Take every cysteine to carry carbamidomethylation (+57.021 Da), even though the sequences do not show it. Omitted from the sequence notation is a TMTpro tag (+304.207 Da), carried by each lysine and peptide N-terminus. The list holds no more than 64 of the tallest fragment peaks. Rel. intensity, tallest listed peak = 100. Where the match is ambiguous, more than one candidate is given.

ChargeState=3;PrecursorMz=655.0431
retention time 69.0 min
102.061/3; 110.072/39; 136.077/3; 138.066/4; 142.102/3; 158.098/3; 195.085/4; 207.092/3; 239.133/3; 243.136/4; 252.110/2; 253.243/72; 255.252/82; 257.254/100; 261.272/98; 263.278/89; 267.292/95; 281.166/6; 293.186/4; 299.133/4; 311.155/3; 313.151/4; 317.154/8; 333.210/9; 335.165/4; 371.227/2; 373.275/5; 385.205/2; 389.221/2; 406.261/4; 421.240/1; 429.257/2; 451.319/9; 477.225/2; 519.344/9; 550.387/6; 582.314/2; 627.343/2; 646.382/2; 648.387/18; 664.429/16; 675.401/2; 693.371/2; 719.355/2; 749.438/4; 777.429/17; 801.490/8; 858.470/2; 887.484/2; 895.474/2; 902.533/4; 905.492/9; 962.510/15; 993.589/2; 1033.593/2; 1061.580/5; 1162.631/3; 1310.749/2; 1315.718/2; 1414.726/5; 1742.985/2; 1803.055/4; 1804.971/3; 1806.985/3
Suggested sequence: TLEEQGVTHNVK, probability 99%
Molecular formula: C73[13C]14H145N19[15N]4O27; Monoisotopic mass: 1962.1031 Da; Precursor error: +2.2 ppm
Explained peaks: 110.072 is imm. H, 648.387 is b_3, 777.429 is b_4, 664.429 is y_3, 962.510 is b_6, 519.344 is b_2, 905.492 is b_5, 451.319 is y_1, 801.490 is y_4, 550.387 is y_2, 1061.580 is b_7, 406.261 is b_1, 902.533 is y_5, 749.438 is a_4, 1162.631 is b_8, 1315.718 is y_9, 887.484 is b_5-H2O

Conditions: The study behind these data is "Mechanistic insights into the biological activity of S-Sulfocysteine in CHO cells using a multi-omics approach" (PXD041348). organism=Cricetulus griseus. Experimental condition: run type: fraction series; strain: CHO-K1 GS; material: cells; extract: tryptic peptides, high pH reversed-phase fraction; fraction: fraction 2. Protease for the digest: trypsin. The instrument was timsTOF Pro.